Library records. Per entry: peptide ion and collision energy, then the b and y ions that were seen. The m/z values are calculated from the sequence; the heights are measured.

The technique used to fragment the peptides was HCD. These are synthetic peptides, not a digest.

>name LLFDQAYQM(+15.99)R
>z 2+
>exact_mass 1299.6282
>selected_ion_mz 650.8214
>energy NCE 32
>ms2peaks
175.1190:0.33 <y1>
227.1754:1.00 <b2>
322.1544:0.10 <y2>
374.2438:0.07 <b3>
406.6896:0.05 <y6^2>
450.2129:0.23 <y3>
464.2031:0.03 <y7^2>
537.7373:0.08 <y8^2>
613.2762:0.47 <y4>
617.3293:0.02 <b5>
684.3134:0.39 <y5>
812.3719:0.38 <y6>
927.3989:0.59 <y7>
1074.4673:0.54 <y8>
1187.5514:0.02 <y9>

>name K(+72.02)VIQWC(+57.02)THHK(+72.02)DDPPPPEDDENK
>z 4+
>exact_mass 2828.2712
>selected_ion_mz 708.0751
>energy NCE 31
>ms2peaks
147.1128:0.16 <y1>
253.1163:0.01 <y4^2>
261.1557:0.07 <y2>
300.1918:0.31 <b2>
375.1510:0.01 <y6^2>
390.1983:0.06 <y3>
413.2758:0.04 <b3>
423.6774:0.07 <y7^2>
472.2038:0.30 <y8^2>
488.2469:0.02 <b10^3>
505.2253:0.08 <y4>
520.7302:0.15 <y9^2>
541.3344:0.01 <b4>
569.2566:0.28 <y10^2>
620.2522:0.06 <y5>
684.2835:0.01 <y12^2>
749.2948:0.04 <y6>
806.3415:0.01 <y19^3>
846.3476:1.00 <y7>
943.4003:0.78 <y8>
943.9464:0.05 <b14^2>
988.4921:0.02 <b7>
1040.4531:0.21 <y9>
1051.9396:0.01 <y17^2>
1137.5059:0.03 <y10>

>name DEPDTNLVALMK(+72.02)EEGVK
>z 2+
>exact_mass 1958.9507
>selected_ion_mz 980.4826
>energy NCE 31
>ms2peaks
147.1128:0.31 <y1>
245.0768:0.34 <b2>
246.1812:0.21 <y2>
303.2027:0.22 <y3>
342.1296:0.06 <b3>
432.2453:0.34 <y4>
558.2042:0.12 <b5>
561.2878:0.47 <y5>
672.2471:0.12 <b6>
761.4039:0.51 <y6>
785.3312:0.37 <b7>
858.4478:0.43 <y15^2>
884.3996:0.03 <b8>
892.4445:0.46 <y7>
1005.5285:0.41 <y8>
1068.5208:0.11 <b10>
1076.5657:1.00 <y9>
1175.6340:0.96 <y10>
1199.5613:0.03 <b11>
1288.7181:0.37 <y11>
1402.7610:0.20 <y12>
1503.8087:0.08 <y13>
1715.8884:0.06 <y15>

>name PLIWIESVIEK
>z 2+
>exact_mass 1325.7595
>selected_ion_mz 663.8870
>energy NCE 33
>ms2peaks
147.1128:0.10 <y1>
211.1441:1.00 <b2>
276.1554:0.08 <y2>
324.2282:0.22 <b3>
389.2395:0.15 <y3>
488.3079:0.05 <y4>
510.3075:0.07 <b4>
575.3399:0.14 <y5>
623.3915:0.04 <b5>
704.3825:0.23 <y6>
752.4341:0.02 <b6>
817.4666:0.29 <y7>
839.4662:0.02 <b7>
1003.5459:0.54 <y8>
1116.6299:0.35 <y9>
1229.7140:0.07 <y10>

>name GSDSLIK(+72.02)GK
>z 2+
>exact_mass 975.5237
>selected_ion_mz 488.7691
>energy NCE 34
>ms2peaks
145.0608:0.23 <b2>
147.1128:0.07 <y1>
204.1343:0.36 <y2>
260.0877:0.06 <b3>
315.7129:0.01 <y5^2>
347.1198:0.09 <b4>
359.2289:0.01 <y6^2>
404.2504:1.00 <y3>
460.2038:0.04 <b5>
517.3344:0.87 <y4>
573.2878:0.01 <b6>
630.4185:0.31 <y5>
717.4505:0.37 <y6>
832.4775:0.27 <y7>

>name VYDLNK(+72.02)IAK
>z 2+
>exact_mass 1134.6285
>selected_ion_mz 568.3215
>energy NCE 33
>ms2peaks
147.1128:0.60 <y1>
218.1499:0.22 <y2>
263.1390:0.13 <b2>
331.2340:0.10 <y3>
378.1660:0.14 <b3>
403.2082:0.03 <b6^2>
531.3501:0.09 <y4>
645.3930:0.19 <y5>
758.4771:0.27 <y6>
873.5040:1.00 <y7>
1036.5674:0.39 <y8>